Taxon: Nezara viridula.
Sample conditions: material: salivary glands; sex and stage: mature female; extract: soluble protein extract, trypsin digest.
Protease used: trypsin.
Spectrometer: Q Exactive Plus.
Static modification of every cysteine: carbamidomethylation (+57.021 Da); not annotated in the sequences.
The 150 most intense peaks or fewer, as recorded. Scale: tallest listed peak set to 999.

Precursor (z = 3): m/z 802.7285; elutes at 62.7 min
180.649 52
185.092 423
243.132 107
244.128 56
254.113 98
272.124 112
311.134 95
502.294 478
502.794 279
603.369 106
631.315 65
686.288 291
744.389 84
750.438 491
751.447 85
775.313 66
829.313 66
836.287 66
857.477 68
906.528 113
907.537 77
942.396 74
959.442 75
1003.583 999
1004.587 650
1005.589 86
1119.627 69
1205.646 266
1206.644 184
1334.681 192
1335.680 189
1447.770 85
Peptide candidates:
* [Acetyl]-AASGGNWCLIESDPGVFTELIK (0.90)
Modified residues: acetylation on the N-terminus; Molecular formula: C107H164N26O35S; Error: +2.6 ppm; Matched intensity: 89%; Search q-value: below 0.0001; Source protein: Ubiquitin carboxyl-terminal hydrolase (NEZAVI_LOCUS5711, A0A9P0EHL9); Residues: 2-23; Observed mass: 2405.164 Da; Stretches of unproven order: A1-A2, G4-W7, C8-L9, S12-D13, G15-V16, T18-K22
Peaks accounted for: b2 (185.092), IE internal (243.132), a3 (244.128), b3-H2O (254.113), b3 (272.124), b4-H2O (311.134), y9++ (502.294), y9++ isotope (502.794), y5 (603.369), b7 (686.288), y6 (750.438), y6 isotope (751.447), y8 (906.528), y8 isotope (907.537), y9 (1003.583), y9 isotope (1004.587), y9 2nd isotope (1005.589), y11 (1205.646), y11 isotope (1206.644), y12 (1334.681), y12 isotope (1335.680), y13 (1447.770)